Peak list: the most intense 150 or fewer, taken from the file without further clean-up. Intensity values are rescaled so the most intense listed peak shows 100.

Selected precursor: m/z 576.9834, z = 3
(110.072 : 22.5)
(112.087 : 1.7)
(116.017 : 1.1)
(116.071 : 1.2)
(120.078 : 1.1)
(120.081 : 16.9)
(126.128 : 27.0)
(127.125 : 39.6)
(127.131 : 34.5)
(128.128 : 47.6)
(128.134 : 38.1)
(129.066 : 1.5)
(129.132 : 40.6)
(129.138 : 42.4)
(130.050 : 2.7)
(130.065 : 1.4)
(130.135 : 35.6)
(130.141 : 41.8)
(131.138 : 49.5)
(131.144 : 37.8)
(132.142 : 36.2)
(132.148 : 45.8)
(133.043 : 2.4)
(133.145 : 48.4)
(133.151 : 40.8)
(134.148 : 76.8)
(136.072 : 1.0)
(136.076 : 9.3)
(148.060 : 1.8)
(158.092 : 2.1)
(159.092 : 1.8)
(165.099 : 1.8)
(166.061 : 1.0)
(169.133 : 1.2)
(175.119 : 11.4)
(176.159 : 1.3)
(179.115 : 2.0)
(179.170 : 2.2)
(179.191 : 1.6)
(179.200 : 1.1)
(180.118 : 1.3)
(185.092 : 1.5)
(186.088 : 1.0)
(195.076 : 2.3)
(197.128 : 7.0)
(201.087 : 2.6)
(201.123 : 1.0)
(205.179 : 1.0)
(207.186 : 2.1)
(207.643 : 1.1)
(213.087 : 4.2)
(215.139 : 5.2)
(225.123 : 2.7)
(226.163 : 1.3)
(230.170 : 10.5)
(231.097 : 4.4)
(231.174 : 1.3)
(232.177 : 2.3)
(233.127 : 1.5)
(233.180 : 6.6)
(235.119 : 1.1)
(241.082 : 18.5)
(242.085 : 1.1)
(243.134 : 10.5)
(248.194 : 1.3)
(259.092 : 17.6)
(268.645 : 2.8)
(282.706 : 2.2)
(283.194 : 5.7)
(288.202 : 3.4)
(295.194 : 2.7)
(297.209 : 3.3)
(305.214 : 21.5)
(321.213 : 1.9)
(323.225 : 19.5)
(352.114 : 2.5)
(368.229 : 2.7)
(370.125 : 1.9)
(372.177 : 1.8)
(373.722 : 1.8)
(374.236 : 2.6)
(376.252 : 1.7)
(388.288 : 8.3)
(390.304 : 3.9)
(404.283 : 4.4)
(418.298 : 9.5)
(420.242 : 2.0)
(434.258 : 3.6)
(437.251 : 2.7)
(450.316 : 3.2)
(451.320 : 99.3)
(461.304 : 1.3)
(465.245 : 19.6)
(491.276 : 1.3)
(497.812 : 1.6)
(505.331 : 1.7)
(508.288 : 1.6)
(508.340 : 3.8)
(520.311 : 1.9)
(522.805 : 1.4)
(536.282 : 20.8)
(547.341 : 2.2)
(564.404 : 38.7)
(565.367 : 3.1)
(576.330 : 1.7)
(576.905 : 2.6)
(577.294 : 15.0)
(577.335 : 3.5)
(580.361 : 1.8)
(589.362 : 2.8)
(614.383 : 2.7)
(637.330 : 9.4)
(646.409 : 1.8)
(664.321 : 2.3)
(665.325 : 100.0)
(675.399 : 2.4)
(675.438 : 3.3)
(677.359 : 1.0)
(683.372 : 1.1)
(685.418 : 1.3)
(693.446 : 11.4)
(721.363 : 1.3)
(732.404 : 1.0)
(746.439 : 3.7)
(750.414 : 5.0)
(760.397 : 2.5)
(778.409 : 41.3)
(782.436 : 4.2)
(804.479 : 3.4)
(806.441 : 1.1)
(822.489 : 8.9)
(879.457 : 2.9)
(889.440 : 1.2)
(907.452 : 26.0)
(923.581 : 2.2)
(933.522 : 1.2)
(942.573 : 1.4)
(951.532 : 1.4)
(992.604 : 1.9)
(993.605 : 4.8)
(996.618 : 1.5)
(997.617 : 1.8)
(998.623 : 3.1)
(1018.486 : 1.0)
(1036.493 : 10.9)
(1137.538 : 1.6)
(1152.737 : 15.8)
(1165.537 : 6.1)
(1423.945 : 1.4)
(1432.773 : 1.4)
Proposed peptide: [+304.2071]-C[+57.0215]AELEEELK[+304.2071], 99%
Formula: C62[13C]14H127N13[15N]4O25S | Theoretical neutral mass: 1727.9261 Da | Bonds covered: 8 of 8 | Protein match: Tropomyosin alpha-1 chain (TPM1, A0A9F5IGP4) | Position in protein: 201-209 | Taxon: Python bivittatus | Stretches of unproven order: none
Explained peaks: reporter (126.128); reporter (127.125); reporter (127.131); reporter (128.128); reporter (128.134); reporter (129.132); reporter (129.138); reporter (130.135); reporter (130.141); reporter (131.138); reporter (131.144); reporter (132.142); reporter (132.148); imm C(cam) (133.043); reporter (133.145); reporter (133.151); reporter (134.148); int(AE) (201.087); int(EL-CO) (215.139); int(EL-H2O) (225.123); y1++ (226.163); int(EE-CO) (231.097); int(EE-H2O) (241.082); int(EE-H2O) 13C (242.085); int(EL) (243.134); int(EE) (259.092); y2++ (282.706); whole tag (305.214); int(ELE) (372.177); a1 (437.251); y1 (451.320); b1 (465.245); a2 (508.288); b2 (536.282); y2 (564.404); a3 (637.330); b3 (665.325); y3-H2O (675.438); y3 (693.446); a4 (750.414); b4-H2O (760.397); b4 (778.409); y4-H2O (804.479); y4 (822.489); a5 (879.457); b5-H2O (889.440); b5 (907.452); y5-H2O (933.522); y5 (951.532); b6-H2O (1018.486); b6 (1036.493); a7 (1137.538); b7 (1165.537)

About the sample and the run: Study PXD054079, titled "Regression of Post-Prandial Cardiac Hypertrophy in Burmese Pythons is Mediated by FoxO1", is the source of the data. Sample from Python bivittatus. Recorded for this sample: material: heart ventricle tissue; mixed: pooled feeding timepoints (TMT multiplex). Proteolytic enzyme: trypsin. The peptides were measured on Q Exactive HF-X. These are deconvoluted peaks, so an ion of higher charge, the precursor included, can appear at its 1+ m/z.